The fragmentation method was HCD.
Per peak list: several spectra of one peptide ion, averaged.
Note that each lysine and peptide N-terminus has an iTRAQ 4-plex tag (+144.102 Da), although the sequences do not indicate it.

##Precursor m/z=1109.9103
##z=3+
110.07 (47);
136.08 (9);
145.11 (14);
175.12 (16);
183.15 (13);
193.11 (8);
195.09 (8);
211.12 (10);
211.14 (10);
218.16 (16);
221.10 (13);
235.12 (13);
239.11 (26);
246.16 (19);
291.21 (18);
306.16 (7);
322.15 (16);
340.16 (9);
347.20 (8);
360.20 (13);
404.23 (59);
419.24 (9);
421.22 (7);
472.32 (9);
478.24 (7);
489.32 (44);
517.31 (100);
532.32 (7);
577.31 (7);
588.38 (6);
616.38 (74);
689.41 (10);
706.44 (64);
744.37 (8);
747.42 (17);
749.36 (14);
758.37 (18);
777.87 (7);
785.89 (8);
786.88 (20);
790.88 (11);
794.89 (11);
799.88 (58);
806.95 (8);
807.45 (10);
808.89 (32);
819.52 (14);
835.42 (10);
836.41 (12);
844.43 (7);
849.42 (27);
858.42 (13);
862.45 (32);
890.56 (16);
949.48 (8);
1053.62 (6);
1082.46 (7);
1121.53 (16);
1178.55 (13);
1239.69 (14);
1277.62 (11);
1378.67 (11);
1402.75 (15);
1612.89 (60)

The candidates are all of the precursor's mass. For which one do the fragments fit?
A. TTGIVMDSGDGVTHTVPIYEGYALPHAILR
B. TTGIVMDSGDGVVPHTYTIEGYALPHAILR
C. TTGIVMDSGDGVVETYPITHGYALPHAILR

Option: A; peptide: TTGIVMDSGDGVTHTVPIYEGYALPHAILR.

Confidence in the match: confident, 99%
Fragment matches: imm H at 110.07, imm Y at 136.08, tag ion at 145.11, y1 at 175.12, int(PI-CO) at 183.15, int(TH-CO) at 211.12, int(PI) at 211.14, a1 at 218.16, int(TH-H2O) at 221.10, int(PH) at 235.12, int(TH) at 239.11, b1 at 246.16, int(PHA) at 306.16, int(THT-H2O) at 322.15, int(THT) at 340.16, b2 at 347.20, b3 at 404.23, int(ALPH) at 419.24, y4 at 472.32, a4 at 489.32, b4 at 517.31, int(PHAIL) at 532.32, a5 at 588.38, b5 at 616.38, y6-NH3 at 689.41, y6 at 706.44, b6 at 747.42, b14-H2O^2 at 749.36, b14^2 at 758.37, b15-H2O^2 at 799.88, y14^2 at 806.95, y14^2 13C at 807.45, b15^2 at 808.89, y7 at 819.52, b7-H2O at 844.43, b16-H2O^2 at 849.42, b16^2 at 858.42, b7 at 862.45, y8 at 890.56, b8 at 949.48, y9 at 1053.62, b10 at 1121.53, b11 at 1178.55, y11 at 1239.69, b12 at 1277.62, b13 at 1378.67, y12 at 1402.75, y14 at 1612.89